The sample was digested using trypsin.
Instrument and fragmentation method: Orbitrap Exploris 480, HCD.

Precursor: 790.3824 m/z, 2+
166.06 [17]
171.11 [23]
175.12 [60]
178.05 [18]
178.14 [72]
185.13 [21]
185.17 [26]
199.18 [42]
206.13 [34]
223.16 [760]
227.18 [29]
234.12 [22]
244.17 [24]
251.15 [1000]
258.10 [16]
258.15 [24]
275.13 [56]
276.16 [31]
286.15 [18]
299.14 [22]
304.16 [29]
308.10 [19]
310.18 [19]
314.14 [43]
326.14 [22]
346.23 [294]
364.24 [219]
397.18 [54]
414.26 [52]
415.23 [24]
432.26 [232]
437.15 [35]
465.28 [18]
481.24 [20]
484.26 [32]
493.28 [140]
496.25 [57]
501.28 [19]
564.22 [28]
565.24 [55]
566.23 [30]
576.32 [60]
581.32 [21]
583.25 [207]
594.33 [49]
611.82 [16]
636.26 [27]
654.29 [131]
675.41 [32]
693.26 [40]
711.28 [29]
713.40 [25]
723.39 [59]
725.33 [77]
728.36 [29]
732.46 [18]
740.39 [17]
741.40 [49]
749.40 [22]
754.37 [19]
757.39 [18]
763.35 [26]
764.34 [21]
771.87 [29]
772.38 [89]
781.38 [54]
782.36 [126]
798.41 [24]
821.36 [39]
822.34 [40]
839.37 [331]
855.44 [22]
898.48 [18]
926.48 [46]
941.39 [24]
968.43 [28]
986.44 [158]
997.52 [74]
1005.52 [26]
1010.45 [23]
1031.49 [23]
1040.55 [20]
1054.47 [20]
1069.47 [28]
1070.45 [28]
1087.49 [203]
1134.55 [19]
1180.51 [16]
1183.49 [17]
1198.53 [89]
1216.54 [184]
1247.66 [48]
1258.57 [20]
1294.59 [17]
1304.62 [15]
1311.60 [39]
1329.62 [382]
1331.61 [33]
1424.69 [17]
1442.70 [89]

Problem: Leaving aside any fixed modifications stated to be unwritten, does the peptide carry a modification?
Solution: Yes: trioxidation on C11.

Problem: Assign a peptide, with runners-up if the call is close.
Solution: HLIETFGGAAC(+47.98)REK
Conf.: 90%
Other contenders: none close

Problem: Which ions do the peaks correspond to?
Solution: 276.16 y2 +EK, 432.26 y3 +R, 583.25 y4 +C(+47.98), 654.29 y5 +A, 725.33 y6 +A, 782.36 y7 +G, 839.37 y8 +G, 986.44 y9 +F, 1087.49 y10 +T, 1216.54 y11 +E, 1329.62 y12 +I, 1442.70 y13 +L, 251.15 b2 +HL, 364.24 b3 +I, 493.28 b4 +E, 594.33 b5 +T, 741.40 b6 +F, 798.41 b7 +G, 855.44 b8 +G, 926.48 b9 +A, 997.52 b10 +A, 1304.62 b12 +C(+47.98)R, 258.15 y2-H2O, 415.23 y3-NH3, 565.24 y4-H2O, 566.23 y4-NH3, 764.34 y7-H2O, 821.36 y8-H2O, 822.34 y8-NH3, 968.43 y9-H2O, 1198.53 y11-H2O, 1311.60 y12-H2O, 1424.69 y13-H2O, 346.23 b3-H2O, 576.32 b5-H2O, 723.39 b6-H2O, 223.16 a2, 465.28 a4, 713.40 a6, 781.38 precursor-H2O 2+, 199.18 LI-CO internal, 227.18 LI internal, 286.15 RE internal, 308.10 C(+47.98)R internal, 437.15 C(+47.98)RE internal

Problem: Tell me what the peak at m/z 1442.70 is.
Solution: The peak at m/z 1442.70 is assigned to y13, which represents the last 13 residues (LIETFGGAACREK), charge 1+.

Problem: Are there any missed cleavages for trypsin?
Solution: 1 missed: after R12.

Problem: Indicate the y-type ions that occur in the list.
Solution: y2, y3, y4, y5, y6, y7, y8, y9, y10, y11, y12 and y13.